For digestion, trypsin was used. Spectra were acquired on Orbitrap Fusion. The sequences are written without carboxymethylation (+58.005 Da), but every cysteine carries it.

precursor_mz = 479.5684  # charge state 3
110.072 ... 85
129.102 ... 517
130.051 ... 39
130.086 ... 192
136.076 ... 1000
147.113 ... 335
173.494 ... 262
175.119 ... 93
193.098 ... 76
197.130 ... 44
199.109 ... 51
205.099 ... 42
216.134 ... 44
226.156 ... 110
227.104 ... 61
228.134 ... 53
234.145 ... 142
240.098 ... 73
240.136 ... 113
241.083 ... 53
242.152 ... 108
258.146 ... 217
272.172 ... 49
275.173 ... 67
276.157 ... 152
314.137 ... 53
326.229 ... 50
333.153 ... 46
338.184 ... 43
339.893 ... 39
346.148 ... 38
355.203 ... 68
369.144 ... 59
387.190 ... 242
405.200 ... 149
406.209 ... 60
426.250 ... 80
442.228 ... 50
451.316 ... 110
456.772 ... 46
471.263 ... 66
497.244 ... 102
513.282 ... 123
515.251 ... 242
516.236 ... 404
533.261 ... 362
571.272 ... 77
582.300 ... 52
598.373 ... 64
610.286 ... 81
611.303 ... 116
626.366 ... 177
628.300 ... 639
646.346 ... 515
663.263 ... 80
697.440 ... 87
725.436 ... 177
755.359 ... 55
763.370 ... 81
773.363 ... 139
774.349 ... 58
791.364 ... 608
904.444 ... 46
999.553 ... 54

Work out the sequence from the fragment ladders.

Precursor m/z 479.5684 at 3+ works out to 1435.683 Da neutral mass.

The y series is read from the C-terminus and starts from water plus a proton (19.018):
y1 147.113: +128.095 = K
y2 276.157: +129.044 = E
y3 405.200: +129.043 = E
y4 533.261: +128.061 = Q
y5 646.346: +113.085 = L/I
Difference between MH+ and the last y ion: 790.34 = residues not identified by this step

With a proton (1.007) as the starting point, the b ladder from the N-terminus reads:
b2 226.156: +225.149 = a gap consistent with K + P
b3 355.203: +129.047 = E
b4 442.228: +87.025 = S
b5 571.272: +129.044 = E
b6 628.300: +57.028 = G
b7 791.364: +163.064 = Y
b8 904.444: +113.080 = L/I

That gives [gap 225.149]ESEGYLQEEK; these steps do not settle the rest. Read L as L or I.

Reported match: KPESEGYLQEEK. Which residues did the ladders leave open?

225.149 = KP (calculated 225.148)
Its calculated mass is 1435.683 Da, and the precursor gives 1435.683.

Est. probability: 0.99
Fragment matches:
136.08 → immonium Y
628.30 → b6
791.36 → b7
129.10 → y1-H2O
646.35 → y5
516.24 → y4-NH3
533.26 → y4
147.11 → y1
387.19 → y3-H2O
515.25 → y4-H2O
258.15 → y2-H2O
130.09 → y1-NH3
276.16 → y2
405.20 → y3
773.36 → b7-H2O
226.16 → b2
242.15 → int. LQ
610.29 → b6-H2O
763.37 → a7
663.26 → int. PESEGY
571.27 → b5
355.20 → b3
227.10 → int. PE
774.35 → b7-NH3
314.14 → int. PES
199.11 → int. PE-CO
442.23 → b4
904.44 → b8